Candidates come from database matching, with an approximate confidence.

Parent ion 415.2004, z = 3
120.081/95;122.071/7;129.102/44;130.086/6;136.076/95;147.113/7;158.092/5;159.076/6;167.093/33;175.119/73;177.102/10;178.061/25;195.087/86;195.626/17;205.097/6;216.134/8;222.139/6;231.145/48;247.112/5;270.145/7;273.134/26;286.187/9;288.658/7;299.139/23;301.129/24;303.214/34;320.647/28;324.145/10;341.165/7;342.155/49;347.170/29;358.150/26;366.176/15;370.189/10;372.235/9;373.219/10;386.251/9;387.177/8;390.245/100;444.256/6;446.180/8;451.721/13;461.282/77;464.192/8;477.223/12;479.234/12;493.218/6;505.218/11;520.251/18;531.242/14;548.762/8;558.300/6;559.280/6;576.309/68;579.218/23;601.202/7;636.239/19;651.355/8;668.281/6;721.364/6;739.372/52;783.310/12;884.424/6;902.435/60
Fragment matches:
* 175.119 = y1 +R
* 303.214 = y2 +K
* 390.245 = y3 +S
* 195.626 = y3^2
* 461.282 = y4 +A
* 231.145 = y4^2
* 576.309 = y5 +D
* 288.658 = y5^2
* 739.372 = y6 +Y
* 370.189 = y6^2
* 902.435 = y7 +Y
* 451.721 = y7^2
* 520.251 = y8^2 +H
* 347.170 = y8^3
* 548.762 = y9^2 +G
* 366.176 = y9^3
* 205.097 = b2 +FG
* 342.155 = b3 +H
* 505.218 = b4 +Y
* 668.281 = b5 +Y
* 783.310 = b6 +D
* 158.092 = y1-NH3
* 286.187 = y2-NH3
* 372.235 = y3-H2O
* 373.219 = y3-NH3
* 444.256 = y4-NH3
* 222.139 = y4-H2O^2
* 558.300 = y5-H2O
* 559.280 = y5-NH3
* 721.364 = y6-H2O
* 884.424 = y7-H2O
* 324.145 = b3-H2O
* 177.102 = a2
* 477.223 = a4
* 159.076 = internal AS
* 167.093 = internal GH-CO
* 195.087 = internal GH
* 216.134 = internal SK
* 273.134 = internal HY-CO
* 301.129 = internal HY
* 358.150 = internal GHY
* 464.192 = internal HYY
* 579.218 = internal HYYD
* 120.081 = imm(F)
* 136.076 = imm(Y)
Putative peptide: FGHYYDASKR
Match probability: 99%
Molecular formula: C57H78N16O16; Mass error: +1.0 ppm; Matched intensity: 83%; Bond coverage: 9 of 9; Protein: Elongator complex protein 4 (ELP4, Q96EB1); Neutral mass: 1242.579 Da

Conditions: The sample was sourced from Homo sapiens. Sample details: clinical group: histologically normal; time: fetal; material: testis; extract: basic reversed-phase peptide fractionation; method: basic reversed-phase fractionation, LTQ Orbitrap Elite; fraction: 19. Protease: trypsin. The technique used to fragment the peptides was HCD.